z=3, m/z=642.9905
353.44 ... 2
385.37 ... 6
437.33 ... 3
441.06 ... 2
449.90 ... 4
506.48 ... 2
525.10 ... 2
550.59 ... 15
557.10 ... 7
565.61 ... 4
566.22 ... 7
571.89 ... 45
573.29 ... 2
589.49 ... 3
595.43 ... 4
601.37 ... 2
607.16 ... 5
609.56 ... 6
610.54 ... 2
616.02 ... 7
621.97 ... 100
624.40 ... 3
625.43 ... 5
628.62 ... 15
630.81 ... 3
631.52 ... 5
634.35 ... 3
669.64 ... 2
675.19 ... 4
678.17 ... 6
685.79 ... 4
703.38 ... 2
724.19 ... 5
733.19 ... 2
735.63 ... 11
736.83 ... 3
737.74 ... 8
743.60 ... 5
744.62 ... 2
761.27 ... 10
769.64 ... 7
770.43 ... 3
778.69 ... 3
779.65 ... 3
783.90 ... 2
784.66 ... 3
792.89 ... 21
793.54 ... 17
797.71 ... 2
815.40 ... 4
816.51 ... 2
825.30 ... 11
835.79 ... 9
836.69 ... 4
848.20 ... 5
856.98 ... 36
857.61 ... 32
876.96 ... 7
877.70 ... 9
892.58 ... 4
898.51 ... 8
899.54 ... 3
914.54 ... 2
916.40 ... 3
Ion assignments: y3 (437.33) | y14+++ (571.89) | b5 (573.29) | y12++ (735.63) | y13++ (792.89) | b7 (815.40) | b7 13C (816.51) | y14++ (856.98) | b8 (916.40)
Proposed sequence: TLKDDLETIEGM(+15.99)KFDR, probability 99%
Modifications: oxidation on M12
Calculated monoisotopic mass: 1925.9404 Da
Precursor mass error: +4.8 ppm
Neutral mass: 1925.950 Da
Order not fixed by the main ion series: T1-L2, L6-E7, I9-K13, F14-R16

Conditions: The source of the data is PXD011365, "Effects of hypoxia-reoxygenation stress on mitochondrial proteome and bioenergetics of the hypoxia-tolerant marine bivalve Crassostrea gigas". The biological source of the sample is Magallana gigas. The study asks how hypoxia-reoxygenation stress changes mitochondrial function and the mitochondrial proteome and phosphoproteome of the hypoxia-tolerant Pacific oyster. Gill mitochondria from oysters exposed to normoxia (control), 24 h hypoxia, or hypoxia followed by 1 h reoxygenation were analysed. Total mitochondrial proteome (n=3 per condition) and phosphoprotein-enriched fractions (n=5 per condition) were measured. Digest: trypsin. Acquired with CID fragmentation. Fragment masses are of low resolution, good to about 0.5 m/z.